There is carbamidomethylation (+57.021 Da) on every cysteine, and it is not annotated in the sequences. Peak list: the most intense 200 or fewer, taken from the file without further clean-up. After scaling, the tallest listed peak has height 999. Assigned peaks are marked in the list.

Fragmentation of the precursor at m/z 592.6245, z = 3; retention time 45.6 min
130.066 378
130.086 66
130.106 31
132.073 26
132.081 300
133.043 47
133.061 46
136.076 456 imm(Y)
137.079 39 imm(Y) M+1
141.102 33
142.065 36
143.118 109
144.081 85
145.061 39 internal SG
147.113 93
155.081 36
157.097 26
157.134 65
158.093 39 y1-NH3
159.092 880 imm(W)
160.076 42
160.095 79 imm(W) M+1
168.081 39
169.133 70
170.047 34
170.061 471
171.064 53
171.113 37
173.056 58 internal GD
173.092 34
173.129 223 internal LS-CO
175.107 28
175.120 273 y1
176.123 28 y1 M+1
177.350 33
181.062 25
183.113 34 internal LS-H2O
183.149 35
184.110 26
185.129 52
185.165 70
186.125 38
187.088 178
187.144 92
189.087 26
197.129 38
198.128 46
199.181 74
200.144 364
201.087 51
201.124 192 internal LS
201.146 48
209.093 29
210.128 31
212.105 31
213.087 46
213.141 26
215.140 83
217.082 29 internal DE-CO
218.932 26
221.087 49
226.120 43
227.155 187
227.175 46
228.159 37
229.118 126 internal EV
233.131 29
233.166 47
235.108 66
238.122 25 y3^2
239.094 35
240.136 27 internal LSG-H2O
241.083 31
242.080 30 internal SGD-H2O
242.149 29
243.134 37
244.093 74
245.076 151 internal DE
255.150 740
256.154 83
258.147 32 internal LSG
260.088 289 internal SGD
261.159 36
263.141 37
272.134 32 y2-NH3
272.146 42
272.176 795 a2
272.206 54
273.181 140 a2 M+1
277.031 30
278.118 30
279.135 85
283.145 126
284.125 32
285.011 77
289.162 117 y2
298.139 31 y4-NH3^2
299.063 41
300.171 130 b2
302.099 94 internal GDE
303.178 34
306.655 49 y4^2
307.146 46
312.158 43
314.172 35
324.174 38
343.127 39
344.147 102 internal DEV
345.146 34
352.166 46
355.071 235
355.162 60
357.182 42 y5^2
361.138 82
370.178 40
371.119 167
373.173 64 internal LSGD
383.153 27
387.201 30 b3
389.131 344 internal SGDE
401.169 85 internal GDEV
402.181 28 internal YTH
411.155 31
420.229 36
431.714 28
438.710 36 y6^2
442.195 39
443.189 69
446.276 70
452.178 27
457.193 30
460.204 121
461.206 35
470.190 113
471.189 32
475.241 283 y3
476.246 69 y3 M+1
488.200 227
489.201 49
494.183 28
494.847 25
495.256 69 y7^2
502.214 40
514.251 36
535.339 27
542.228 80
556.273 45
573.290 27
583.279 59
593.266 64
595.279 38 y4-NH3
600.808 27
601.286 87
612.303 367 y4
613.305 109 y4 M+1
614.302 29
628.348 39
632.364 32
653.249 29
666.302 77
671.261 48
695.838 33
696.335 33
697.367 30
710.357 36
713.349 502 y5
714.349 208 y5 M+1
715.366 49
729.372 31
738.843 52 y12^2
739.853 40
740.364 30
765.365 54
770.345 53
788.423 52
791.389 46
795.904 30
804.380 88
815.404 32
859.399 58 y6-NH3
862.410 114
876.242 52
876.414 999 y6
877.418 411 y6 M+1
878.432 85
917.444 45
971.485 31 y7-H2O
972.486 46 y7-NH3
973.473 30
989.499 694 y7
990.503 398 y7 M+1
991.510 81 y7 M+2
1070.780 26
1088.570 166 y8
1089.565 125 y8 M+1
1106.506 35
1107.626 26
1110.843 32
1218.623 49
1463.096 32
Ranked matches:
1) WLSGDEVIYTHWNR (confident, 99%)
Modifications: none
Precursor mass error: +5.0 ppm
Intensity explained: 51%
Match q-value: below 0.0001
Species: Mus musculus

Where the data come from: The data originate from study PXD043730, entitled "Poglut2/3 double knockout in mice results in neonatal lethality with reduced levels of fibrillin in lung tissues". Source species: Mus musculus. The digestion used trypsin. Acquisition details: instrument Q Exactive, fragmentation HCD.